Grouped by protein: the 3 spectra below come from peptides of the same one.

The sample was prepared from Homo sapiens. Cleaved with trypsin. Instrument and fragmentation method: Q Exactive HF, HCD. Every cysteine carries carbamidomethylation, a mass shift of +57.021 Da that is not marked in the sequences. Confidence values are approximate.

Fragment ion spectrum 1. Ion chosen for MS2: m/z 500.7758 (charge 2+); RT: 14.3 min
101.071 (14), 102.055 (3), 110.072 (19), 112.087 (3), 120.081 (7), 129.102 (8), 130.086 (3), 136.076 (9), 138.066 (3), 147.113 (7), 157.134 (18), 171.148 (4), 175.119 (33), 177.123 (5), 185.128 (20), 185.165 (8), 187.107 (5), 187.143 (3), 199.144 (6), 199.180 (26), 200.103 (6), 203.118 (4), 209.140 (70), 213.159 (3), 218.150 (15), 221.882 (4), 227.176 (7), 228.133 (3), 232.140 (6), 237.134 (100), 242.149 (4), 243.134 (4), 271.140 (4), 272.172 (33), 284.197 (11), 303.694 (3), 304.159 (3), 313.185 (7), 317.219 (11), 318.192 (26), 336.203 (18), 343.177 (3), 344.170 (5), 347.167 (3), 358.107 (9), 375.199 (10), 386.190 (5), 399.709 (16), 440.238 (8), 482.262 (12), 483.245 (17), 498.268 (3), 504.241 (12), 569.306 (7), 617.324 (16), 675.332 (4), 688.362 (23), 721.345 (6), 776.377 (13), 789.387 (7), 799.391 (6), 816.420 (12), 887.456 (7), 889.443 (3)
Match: LAQALEAER 0.99
What each peak is:
mz,ion
101.071,immonium Q
102.055,immonium E
112.087,immonium R-NH3
157.134,a2
175.119,y1
185.128,b2
271.140,AQA internal
304.159,y2
313.185,b3
375.199,y3
399.709,y7-H2O++
504.241,y4
617.324,y5
688.362,y6
799.391,y7-NH3
816.420,y7
887.456,y8

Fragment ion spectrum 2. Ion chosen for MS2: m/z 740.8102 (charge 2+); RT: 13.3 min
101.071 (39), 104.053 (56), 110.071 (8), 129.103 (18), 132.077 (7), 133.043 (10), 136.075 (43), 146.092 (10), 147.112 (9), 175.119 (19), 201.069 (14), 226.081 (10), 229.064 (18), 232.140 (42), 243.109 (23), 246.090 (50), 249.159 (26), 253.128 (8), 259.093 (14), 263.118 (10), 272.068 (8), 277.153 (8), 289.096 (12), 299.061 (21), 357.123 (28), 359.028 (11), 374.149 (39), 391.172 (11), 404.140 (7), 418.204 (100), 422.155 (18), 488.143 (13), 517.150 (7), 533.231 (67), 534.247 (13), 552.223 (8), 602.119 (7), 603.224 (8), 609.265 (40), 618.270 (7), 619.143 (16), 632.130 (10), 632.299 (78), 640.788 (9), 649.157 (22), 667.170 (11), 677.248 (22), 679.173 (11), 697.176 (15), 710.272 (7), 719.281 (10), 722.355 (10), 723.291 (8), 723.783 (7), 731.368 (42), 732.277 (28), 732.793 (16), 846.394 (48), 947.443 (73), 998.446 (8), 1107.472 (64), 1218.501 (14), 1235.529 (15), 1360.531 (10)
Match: MNQCTDVVDGEGR 0.99
What each peak is:
mz,ion
101.071,immonium Q
104.053,immonium M
133.043,immonium C(cam)
175.119,y1
229.064,b2-NH3
232.140,y2
243.109,NQ internal
246.090,b2
289.096,QC internal
357.123,b3-NH3
374.149,b3
418.204,y4
517.150,b4-NH3
533.231,y5
609.265,y11-H2O++
618.270,y11++
632.299,y6
731.368,y7
846.394,y8
947.443,y9
1107.472,y10
1218.501,y11-NH3
1235.529,y11

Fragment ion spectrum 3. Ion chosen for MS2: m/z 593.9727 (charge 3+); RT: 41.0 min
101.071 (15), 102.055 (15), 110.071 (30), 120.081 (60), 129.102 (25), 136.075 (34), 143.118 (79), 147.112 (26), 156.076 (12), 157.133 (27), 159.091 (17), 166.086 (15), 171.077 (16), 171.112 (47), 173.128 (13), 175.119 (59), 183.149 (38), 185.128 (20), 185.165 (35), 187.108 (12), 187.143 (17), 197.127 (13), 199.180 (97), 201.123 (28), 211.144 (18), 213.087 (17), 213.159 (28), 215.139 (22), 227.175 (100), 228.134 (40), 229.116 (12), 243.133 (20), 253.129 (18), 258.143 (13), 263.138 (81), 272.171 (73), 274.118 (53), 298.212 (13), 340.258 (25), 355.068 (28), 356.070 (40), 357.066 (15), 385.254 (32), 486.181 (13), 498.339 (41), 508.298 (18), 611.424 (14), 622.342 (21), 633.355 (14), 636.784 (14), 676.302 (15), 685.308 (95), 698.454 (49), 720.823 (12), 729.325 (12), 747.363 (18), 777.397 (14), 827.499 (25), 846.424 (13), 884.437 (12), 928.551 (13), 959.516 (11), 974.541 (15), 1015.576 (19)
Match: LLLAPDGTDFDNPVHR 0.99
What each peak is:
mz,ion
110.071,immonium H
120.081,immonium F
175.119,y1
199.180,a2
227.175,b2
298.212,LLA internal
340.258,b3
486.181,PDGTD internal
508.298,y4
622.342,y5
636.784,y11++
676.302,y12-H2O++
685.308,y12++
720.823,y13++
884.437,y7

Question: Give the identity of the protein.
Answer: Myosin phosphatase Rho-interacting protein (MPRIP, Q6WCQ1).

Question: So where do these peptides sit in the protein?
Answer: LLLAPDGTDFDNPVHR (50-65), MNQCTDVVDGEGR (100-112), LAQALEAER (837-845).

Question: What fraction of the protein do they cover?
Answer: 38 of 1025 residues (4%).